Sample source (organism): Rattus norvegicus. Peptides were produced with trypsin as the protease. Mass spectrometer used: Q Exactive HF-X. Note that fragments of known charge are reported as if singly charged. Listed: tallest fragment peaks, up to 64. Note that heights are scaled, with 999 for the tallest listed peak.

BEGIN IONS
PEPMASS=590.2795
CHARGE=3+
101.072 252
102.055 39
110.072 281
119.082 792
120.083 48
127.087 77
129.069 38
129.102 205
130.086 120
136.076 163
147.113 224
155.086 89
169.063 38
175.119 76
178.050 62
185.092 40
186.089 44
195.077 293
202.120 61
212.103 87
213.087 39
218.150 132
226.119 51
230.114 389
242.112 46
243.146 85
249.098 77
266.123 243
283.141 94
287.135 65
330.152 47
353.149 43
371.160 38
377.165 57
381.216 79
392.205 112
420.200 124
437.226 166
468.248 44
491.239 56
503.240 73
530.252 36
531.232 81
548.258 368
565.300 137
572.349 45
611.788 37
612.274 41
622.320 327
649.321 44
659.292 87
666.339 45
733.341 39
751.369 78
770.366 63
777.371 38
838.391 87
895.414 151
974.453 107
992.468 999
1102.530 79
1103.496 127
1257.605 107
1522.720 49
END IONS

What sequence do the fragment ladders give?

The neutral mass calculated from the precursor m/z 590.2795 and charge 3+ is 1767.817 Da.

The y-ion series, read from the C-terminus, with a start of 19.018 (water plus a proton):
y1 147.113: +128.095 = K
y2 218.150: +71.037 = A
y3 381.216: +163.066 = Y
y4 468.248: +87.032 = S
y5 565.300: +97.052 = P
y6 622.320: +57.020 = G
y7 751.369: +129.049 = E
y8 838.391: +87.022 = S
y9 895.414: +57.023 = G
y10 992.468: +97.054 = P
y12 1257.605: +265.137 = a gap that fits H + K, or H + Q (order open)
Remainder from the last y ion to MH+: 511.22 = residues left unassigned

Reading from the N-terminal end, the b series starts at a proton (1.007):
b2 230.114: +229.107 = a gap that fits Q + T (order open)
b3 287.135: +57.021 = G
b ion 777.371: +490.236 = residues left unassigned

Joining the ladders at b 287.135 and y 1257.605: 225.09 = residues left unassigned

Result: [229.107 Da]G[225.09 Da][265.137 Da]PGSEGPSYAK, incomplete where a mass is shown.

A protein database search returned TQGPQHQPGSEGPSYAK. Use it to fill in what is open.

229.107 Da is TQ, whose residues add up to 229.106.
225.09 Da is PQ, whose residues add up to 225.111.
265.137 Da is HQ, whose residues add up to 265.117.
Whole peptide: calculated 1767.818 Da, measured 1767.817.

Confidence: near certain, 99%
Peaks accounted for: 101.072 [Imm-Q], 102.055 [Imm-E], 110.072 [Imm-H], 129.102 [y1-18], 130.086 [y1-17], 136.076 [Imm-Y], 147.113 [y1], 185.092 [PS internal], 186.089 [QG internal], 202.120 [a2], 212.103 [b2-18], 213.087 [b2-17], 218.150 [y2], 226.119 [PQ internal], 230.114 [b2], 242.112 [PGS internal], 266.123 [QH internal], 283.141 [QGP internal], 287.135 [b3], 381.216 [y3], 420.200 [GPQH internal], 468.248 [y4], 491.239 [PQHQ internal], 565.300 [y5], 622.320 [y6], 733.341 [y7-18], 751.369 [y7], 770.366 [y15^2], 777.371 [b7], 838.391 [y8], 895.414 [y9], 974.453 [y10-18], 992.468 [y10], 1102.530 [y11-18], 1103.496 [y11-17], 1257.605 [y12], 1522.720 [y15-17]